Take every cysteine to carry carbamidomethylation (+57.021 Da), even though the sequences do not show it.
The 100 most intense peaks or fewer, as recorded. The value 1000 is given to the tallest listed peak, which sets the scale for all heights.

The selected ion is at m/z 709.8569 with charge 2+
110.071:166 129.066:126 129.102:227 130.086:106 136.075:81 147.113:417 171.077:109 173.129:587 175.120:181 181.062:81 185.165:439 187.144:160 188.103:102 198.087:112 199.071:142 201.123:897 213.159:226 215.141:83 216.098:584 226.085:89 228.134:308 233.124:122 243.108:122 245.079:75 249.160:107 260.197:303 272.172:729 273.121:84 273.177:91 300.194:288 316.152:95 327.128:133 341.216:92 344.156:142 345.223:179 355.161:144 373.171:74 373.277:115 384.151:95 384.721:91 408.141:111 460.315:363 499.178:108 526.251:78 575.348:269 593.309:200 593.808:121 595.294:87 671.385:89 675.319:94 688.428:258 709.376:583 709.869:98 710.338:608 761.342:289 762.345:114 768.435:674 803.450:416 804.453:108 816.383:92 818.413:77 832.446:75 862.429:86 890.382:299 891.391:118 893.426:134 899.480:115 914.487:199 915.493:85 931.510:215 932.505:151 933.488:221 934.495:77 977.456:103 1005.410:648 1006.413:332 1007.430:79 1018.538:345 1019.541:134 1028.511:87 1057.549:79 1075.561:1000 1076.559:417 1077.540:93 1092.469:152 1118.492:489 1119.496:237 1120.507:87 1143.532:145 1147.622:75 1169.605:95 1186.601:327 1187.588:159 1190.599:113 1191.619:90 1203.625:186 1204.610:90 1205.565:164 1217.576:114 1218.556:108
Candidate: TNQGSQDLDSLIK
How sure: almost certain
Competing matches: none found
Theoretical neutral mass: 1417.7049 Da
Precursor mass error: -4.0 ppm
Matched intensity: 35%
Cleavages seen: 11 of 12
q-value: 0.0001
Protein match: Sciellin (SCEL, A0A3Q1LGF4)
Protein positions: 443-455
Taxon: Bos taurus
Observed mass: 1417.699 Da
What each peak is:
y1-H2O: 129.102
y1-NH3: 130.086
y1: 147.113
a2: 188.103
b2-H2O: 198.087
b2-NH3: 199.071
b2: 216.098
y2: 260.197
int(QGS): 273.121
int(LDS): 316.152
b3-NH3: 327.128
b3: 344.156
y3: 373.277
b4-NH3: 384.151
y4: 460.315
y5: 575.348
y11-H2O^2+: 593.309
y11-H2O^2+ isotope: 593.808
y6: 688.428
y7: 803.450
y7 isotope: 804.453
y8-NH3: 914.487
y8-NH3 isotope: 915.493
y8: 931.510
y9: 1018.538
y9 isotope: 1019.541
y10-H2O: 1057.549
y10: 1075.561
y10 isotope: 1076.559
y11-NH3: 1186.601
y11: 1203.625

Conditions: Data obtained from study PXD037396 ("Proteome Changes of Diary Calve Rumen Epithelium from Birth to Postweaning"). Organism: Bos taurus. Proteolysis: trypsin. Instrument used: Q Exactive HF. Fragmentation used: HCD.